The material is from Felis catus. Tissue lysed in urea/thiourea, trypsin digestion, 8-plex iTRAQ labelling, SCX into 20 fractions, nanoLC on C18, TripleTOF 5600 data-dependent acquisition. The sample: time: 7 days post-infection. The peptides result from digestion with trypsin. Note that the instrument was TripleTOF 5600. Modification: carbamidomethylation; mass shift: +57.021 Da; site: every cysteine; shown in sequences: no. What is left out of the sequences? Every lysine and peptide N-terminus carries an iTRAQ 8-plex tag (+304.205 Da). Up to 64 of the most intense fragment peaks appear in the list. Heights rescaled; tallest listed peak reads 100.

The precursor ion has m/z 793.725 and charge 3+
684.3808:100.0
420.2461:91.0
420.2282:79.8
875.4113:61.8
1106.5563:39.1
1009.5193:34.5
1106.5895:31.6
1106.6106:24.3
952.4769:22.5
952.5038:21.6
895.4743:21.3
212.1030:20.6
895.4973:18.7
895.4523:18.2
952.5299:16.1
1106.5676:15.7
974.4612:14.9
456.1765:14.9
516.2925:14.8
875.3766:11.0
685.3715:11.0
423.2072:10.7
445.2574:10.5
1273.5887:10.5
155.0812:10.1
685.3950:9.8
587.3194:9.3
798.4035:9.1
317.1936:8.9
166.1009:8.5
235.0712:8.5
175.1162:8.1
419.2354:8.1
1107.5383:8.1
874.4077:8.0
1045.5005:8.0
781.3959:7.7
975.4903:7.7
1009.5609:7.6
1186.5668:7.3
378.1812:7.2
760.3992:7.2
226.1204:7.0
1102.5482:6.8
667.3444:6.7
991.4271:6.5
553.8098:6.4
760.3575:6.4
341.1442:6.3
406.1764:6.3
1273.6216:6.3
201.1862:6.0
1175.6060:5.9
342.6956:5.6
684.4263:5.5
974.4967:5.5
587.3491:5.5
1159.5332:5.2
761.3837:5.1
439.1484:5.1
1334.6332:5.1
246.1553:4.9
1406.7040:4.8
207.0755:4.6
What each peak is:
155.0812 → PG internal
175.1162 → y1
212.1030 → NP internal
226.1204 → PQ internal
246.1553 → y2
317.1936 → y3
341.1442 → PQD internal
342.6956 → y7²⁺
420.2461 → b1
445.2574 → y4
516.2925 → y5
587.3194 → y6
667.3444 → y7-NH3
684.3808 → y7
781.3959 → y8-NH3
875.4113 → b5
895.4743 → y9
952.5038 → y10
974.4612 → b6
1009.5193 → y11
1045.5005 → b7
1102.5482 → b8
1106.5676 → y12
1159.5332 → b9
1273.5887 → b10
1334.6332 → y15
Top candidate: DPQDDVAGGNPGGPNPAAQAAR
Confidence in the match: high
Other possibilities: -
Precursor neutral mass: 2378.153 Da | Order not shown by the fragments: P2-D5, P14-N15